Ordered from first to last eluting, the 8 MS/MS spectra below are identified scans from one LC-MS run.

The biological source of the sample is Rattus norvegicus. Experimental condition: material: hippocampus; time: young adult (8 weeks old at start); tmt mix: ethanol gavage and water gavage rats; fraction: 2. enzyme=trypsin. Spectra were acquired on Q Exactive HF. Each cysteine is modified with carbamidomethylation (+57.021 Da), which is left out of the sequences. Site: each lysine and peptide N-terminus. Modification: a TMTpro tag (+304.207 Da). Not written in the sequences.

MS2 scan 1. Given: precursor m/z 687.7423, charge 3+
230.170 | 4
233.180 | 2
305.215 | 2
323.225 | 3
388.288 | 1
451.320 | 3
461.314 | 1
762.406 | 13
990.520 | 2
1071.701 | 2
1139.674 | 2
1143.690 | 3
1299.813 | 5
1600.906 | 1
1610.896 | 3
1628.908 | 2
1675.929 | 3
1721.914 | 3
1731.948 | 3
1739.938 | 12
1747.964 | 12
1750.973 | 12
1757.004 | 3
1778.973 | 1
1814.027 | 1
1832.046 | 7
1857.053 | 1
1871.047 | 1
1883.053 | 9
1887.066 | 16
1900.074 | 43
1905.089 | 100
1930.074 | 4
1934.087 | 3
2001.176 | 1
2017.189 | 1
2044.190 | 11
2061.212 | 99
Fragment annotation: 451.320 y1 +K, 1071.701 y4 +TSK, 1299.813 y6 +VE, 1600.906 y9 +GED, 461.314 b1 +R, 762.406 b4 +GED, 990.520 b6 +VE, 1610.896 b9 +TSK, 2061.212 precursor, 305.215 cleaved tag
Proposed peptide: RGEDVETSKK (prob. 90%)

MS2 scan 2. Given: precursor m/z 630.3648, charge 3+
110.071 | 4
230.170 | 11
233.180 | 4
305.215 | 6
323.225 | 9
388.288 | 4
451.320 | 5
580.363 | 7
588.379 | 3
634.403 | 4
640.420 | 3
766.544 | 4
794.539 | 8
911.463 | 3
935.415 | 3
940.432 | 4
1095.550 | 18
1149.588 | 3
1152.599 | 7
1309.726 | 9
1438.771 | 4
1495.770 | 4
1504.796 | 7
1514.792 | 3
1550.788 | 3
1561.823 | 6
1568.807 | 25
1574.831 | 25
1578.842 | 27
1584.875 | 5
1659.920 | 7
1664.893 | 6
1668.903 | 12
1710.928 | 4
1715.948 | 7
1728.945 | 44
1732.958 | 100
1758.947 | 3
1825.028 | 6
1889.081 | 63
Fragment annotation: 451.320 y1 +K, 580.363 y2 +E, 911.463 y5 +SED, 1095.550 y7 +PS, 794.539 b2 +GK, 1309.726 b7, 1438.771 b8 +E, 766.544 a2, 1889.081 precursor, 305.215 cleaved tag
Proposed peptide: GKPSSEDEK (prob. 90%)

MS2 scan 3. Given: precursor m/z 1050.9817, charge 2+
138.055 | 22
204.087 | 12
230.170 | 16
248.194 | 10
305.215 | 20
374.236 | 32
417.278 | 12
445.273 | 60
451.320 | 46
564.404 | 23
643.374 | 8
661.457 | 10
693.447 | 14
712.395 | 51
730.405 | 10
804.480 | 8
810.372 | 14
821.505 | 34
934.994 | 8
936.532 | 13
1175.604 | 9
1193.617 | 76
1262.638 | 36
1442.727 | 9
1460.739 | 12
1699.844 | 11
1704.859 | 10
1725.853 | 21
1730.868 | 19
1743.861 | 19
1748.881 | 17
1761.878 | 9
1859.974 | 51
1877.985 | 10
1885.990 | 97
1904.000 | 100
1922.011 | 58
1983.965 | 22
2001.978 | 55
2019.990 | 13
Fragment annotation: 451.320 y1 +K, 564.404 y2 +L, 693.447 y3 +E, 821.505 y4 +Q, 936.532 y5 +D, 1193.617 y7 +PC, 804.480 y4-17, 1175.604 y7-18, 1262.638 y8-98, 1460.739 y10-98, 445.273 b2-98, 643.374 b4-98, 810.372 b5-98, 305.215 cleaved tag
Proposed peptide: S(+79.97)APTS(+79.97)PCDQELK (prob. 99%)

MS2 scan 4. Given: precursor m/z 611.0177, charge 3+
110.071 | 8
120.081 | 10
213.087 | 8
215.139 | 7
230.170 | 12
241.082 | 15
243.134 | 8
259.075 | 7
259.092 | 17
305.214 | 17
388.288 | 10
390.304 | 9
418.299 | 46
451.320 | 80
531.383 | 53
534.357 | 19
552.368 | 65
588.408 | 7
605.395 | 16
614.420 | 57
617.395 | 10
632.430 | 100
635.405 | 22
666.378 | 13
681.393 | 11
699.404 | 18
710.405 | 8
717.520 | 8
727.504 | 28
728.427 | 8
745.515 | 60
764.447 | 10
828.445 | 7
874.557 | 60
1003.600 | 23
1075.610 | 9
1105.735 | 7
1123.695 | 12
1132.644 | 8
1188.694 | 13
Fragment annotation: 451.320 y1 +K, 552.368 y2 +T, 699.404 y3 +M(+15.99), 828.445 y4 +E, 418.299 b1 +L, 531.383 b2 +I, 632.430 b3 +T, 745.515 b4 +L, 874.557 b5 +E, 1003.600 b6 +E, 1132.644 b7 +E, 534.357 y2-18, 635.405 y3-64, 681.393 y3-18, 764.447 y4-64, 614.420 b3-18, 727.504 b4-18, 390.304 a1, 717.520 a4, 215.139 int(IT), 241.082 int(EE-18), 243.134 int(LE), 259.092 int(EE), 305.214 cleaved tag
Proposed peptide: LITLEEEM(+15.99)TK (prob. 99%)

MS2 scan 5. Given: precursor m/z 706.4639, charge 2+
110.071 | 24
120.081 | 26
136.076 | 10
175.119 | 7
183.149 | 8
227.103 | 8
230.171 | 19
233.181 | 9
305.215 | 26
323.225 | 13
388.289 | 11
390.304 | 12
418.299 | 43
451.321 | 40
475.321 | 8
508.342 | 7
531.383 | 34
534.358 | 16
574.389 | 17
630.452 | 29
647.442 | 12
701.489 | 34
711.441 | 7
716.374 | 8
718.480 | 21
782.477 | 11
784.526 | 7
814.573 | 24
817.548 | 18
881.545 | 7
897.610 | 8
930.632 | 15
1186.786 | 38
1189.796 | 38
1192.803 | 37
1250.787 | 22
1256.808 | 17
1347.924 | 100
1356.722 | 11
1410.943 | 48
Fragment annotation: 451.321 y1 +K, 711.441 y3 +LM(+15.99), 782.477 y4 +A, 881.545 y5 +V, 418.299 b1 +L, 531.383 b2 +I, 630.452 b3 +V, 701.489 b4 +A, 814.573 b5 +L, 534.358 y2-64, 647.442 y3-64, 718.480 y4-64, 817.548 y5-64, 930.632 y6-64, 897.610 b6-64, 390.304 a1, 305.215 cleaved tag
Proposed peptide: LIVALM(+15.99)K (prob. 85%); alternatively IIVAIM(+15.99)K (prob. 5%); alternatively ILVALM(+15.99)K (prob. 5%)
Leucine and isoleucine cannot be told apart here.

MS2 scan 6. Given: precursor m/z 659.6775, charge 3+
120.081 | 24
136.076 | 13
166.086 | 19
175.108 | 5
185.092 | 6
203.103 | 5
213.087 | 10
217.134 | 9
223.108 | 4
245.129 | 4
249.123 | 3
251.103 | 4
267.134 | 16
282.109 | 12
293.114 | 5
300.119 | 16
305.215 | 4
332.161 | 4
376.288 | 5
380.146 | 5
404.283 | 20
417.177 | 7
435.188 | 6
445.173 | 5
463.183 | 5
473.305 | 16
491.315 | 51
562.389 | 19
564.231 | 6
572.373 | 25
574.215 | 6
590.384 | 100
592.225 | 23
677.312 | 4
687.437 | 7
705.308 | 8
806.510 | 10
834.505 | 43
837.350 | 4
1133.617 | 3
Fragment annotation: 166.086 y1 +F, 267.134 y2 +T, 404.283 b1 +V, 491.315 b2 +S, 590.384 b3 +V, 687.437 b4 +P, 834.505 b5 +F, 1133.617 b8 +PDS, 249.123 y2-18, 473.305 b2-18, 572.373 b3-18, 376.288 a1, 562.389 a3, 806.510 a5, 175.108 int(TT-28), 185.092 int(PD-28), 203.103 int(TT), 213.087 int(PD), 217.134 int(PF-28), 223.108 int(SY-28), 245.129 int(PF), 251.103 int(SY), 282.109 int(PDS-18), 293.114 int(YE), 300.119 int(PDS), 380.146 int(SYE), 463.183 int(PDSY), 592.225 int(PDSYE), 705.308 int(PDSYEI), 120.081 imm F, 136.076 imm Y, 305.215 cleaved tag
Proposed peptide: VSVPFPDSYEIATTF (prob. 99%)

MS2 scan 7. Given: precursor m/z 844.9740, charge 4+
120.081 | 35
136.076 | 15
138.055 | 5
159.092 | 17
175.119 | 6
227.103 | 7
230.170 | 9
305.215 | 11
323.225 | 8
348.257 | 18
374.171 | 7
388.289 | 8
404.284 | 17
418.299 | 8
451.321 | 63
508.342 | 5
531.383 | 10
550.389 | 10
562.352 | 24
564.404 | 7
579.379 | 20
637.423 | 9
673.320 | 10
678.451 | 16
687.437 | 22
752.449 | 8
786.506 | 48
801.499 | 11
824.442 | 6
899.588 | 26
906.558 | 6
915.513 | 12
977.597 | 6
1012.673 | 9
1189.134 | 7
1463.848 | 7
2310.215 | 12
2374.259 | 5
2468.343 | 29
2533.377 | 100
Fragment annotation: 451.321 y1 +K, 579.379 y2 +Q, 678.451 y3 +V, 906.558 y5 +DI, 977.597 y6 +A, 1463.848 y10, 404.284 b1 +V, 687.437 b4 +PSV, 786.506 b5 +V, 899.588 b6 +I, 1012.673 b7 +L, 562.352 y2-17, 227.103 int(PE), 374.171 int(PEF), 673.320 int(PEFLAD), 120.081 imm F, 305.215 cleaved tag
Proposed peptide: VPSVVILDDETEAQLPEFLADIVQK (prob. 90%)

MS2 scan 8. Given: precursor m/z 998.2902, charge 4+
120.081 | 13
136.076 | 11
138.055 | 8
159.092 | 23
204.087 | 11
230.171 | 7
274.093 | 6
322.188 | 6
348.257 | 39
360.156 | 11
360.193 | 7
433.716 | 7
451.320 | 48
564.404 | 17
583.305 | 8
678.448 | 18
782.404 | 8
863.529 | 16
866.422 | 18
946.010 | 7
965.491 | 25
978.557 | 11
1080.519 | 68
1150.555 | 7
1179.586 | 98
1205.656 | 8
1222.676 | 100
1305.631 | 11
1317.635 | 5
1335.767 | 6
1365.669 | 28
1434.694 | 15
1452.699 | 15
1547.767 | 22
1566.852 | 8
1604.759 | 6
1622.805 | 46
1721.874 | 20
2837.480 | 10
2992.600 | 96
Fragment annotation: 451.320 y1 +K, 564.404 y2 +L, 678.448 y3 +N, 863.529 y5 +GQ, 978.557 y6 +D, 1222.676 y8 +PF, 1335.767 y9 +L, 1566.852 y12 +SGS, 583.305 b2 +YD, 866.422 b5 +GPE, 965.491 b6 +V, 1080.519 b7 +D, 1179.586 b8 +V, 1365.669 b9 +W, 1452.699 b10 +S, 1622.805 b12 +LG, 1721.874 b13 +V, 1205.656 y8-17, 1434.694 b10-18, 1547.767 b11-18, 360.156 int(PFD), 120.081 imm F, 136.076 imm Y, 159.092 imm W
Proposed peptide: YDGPEVDVWSLGVILYTLVSGSLPFDGQNLK (prob. 99%)